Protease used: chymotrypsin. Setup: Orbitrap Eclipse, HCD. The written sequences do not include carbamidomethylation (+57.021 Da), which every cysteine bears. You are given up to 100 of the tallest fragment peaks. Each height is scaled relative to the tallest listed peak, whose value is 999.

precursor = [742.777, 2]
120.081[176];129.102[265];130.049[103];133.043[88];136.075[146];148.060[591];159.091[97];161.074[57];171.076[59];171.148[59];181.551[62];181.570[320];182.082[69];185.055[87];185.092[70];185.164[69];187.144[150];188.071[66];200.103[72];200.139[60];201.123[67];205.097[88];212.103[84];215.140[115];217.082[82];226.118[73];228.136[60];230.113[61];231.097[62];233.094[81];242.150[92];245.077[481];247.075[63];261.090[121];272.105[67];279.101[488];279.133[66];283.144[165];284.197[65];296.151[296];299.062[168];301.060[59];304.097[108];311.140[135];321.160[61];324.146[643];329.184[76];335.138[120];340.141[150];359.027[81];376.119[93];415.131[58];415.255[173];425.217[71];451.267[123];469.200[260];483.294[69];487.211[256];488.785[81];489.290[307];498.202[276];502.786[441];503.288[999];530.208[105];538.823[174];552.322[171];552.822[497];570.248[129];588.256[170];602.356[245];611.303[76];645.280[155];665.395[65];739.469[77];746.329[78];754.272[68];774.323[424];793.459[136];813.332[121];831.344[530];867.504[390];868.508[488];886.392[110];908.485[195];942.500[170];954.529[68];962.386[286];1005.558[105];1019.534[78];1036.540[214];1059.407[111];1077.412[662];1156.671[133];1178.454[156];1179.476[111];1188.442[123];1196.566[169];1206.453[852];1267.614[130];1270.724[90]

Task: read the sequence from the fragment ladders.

From precursor m/z 742.777 and charge 2+, the neutral mass comes to 1483.539 Da.

With a proton (1.007) as the starting point, the b ladder from the N-terminus reads:
b2 324.146: +323.139 = a gap consistent with H + W
b3 487.211: +163.065 = Y
b4 588.256: +101.045 = T
b5 645.280: +57.024 = G
b6 774.323: +129.043 = E
b7 831.344: +57.021 = G
b8 962.386: +131.042 = M
b9 1077.412: +115.026 = D
b10 1206.453: +129.041 = E
Delta mass, final b ion to full peptide (MH+ minus water): 260.08 = a gap consistent with E + M

From these steps alone: [323.139 Da]YTGEGMDE[260.08 Da].

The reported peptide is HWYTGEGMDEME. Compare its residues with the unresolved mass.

323.139: HW, 323.138 by calculation
260.08: ME, 260.083 by calculation
The peptide's calculated mass is 1483.538 Da.

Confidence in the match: 0.99
Assigned peaks:
148.060,y1
279.101,y2
324.146,b2
487.211,b3
588.256,b4
645.280,b5
774.323,b6
831.344,b7
962.386,b8
1077.412,b9
1206.453,b10
130.049,y1-H2O
261.090,y2-H2O
469.200,b3-H2O
570.248,b4-H2O
813.332,b7-H2O
1059.407,b9-H2O
530.208,b9-H2O(2+)
1188.442,b10-H2O
296.151,a2
746.329,a6
1178.454,a10
304.097,int. GMD
376.119,int. MDE
136.075,immonium Y
159.091,immonium W